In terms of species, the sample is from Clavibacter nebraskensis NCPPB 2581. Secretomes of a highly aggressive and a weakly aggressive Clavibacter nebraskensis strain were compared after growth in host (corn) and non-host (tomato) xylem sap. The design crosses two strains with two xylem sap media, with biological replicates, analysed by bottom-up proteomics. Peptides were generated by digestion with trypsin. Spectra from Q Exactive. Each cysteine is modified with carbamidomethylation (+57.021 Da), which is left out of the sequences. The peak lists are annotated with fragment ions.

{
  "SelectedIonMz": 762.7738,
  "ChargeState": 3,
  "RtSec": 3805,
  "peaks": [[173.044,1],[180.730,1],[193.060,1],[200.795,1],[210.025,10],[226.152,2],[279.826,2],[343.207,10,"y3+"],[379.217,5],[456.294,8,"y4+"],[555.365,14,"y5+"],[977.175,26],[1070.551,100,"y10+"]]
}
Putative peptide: PALLLATVPGVALGDDEVVLPAR
How sure: low
Neutral mass: 2285.300 Da